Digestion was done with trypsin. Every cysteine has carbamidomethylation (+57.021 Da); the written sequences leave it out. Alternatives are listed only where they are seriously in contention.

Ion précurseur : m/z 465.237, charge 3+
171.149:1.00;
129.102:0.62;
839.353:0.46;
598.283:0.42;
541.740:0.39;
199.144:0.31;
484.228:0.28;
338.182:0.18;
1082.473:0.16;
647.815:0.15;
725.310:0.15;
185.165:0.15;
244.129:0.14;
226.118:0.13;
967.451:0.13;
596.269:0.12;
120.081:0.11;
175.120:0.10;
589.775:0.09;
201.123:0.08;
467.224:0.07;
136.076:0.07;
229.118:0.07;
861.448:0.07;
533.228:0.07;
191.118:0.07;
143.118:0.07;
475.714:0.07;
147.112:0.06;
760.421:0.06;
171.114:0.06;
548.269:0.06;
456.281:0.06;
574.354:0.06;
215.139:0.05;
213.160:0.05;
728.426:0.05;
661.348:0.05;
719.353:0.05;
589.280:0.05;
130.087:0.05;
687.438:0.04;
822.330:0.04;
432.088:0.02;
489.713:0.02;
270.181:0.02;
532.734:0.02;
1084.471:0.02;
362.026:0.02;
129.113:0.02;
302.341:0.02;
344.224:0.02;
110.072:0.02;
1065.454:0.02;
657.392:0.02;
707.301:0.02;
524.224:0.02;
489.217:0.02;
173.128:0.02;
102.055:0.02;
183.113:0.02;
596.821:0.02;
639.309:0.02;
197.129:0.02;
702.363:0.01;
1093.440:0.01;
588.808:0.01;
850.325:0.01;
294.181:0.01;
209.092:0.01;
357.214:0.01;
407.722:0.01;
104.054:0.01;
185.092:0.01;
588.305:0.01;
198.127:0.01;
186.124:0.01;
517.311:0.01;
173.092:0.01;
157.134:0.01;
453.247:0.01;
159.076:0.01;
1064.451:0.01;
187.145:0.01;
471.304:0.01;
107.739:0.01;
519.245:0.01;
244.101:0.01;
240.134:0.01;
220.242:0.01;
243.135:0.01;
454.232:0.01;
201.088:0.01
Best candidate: VVIDKNEEEYR (firm)
Modifications: none | Share of listed intensity explained: 69% | Bonds covered: 10 of 10 | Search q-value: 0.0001 | Order not fixed by the main ion series: none
Fragment matches: 175.120 y(1); 338.182 y(2); 467.224 y(3); 596.269 y(4); 725.310 y(5); 839.353 y(6); 967.451 y(7); 484.228 y(7)++; 1082.473 y(8); 541.740 y(8)++; 598.283 y(9)++; 647.815 y(10)++; 199.144 b(2); 707.301 y(5)-H2O; 822.330 y(6)-NH3; 475.714 y(7)-NH3++; 1065.454 y(8)-NH3; 532.734 y(8)-H2O++; 533.228 y(8)-NH3++; 589.280 y(9)-H2O++; 589.775 y(9)-NH3++; 639.309 y(10)-NH3++; 171.149 a(2); 185.165 VI-CO internal; 201.123 ID-CO internal; 213.160 VI internal; 229.118 ID internal; 244.129 DK internal; 357.214 IDK internal; 456.281 VIDK internal; 102.055 immonium E; 129.113 immonium R; 136.076 immonium Y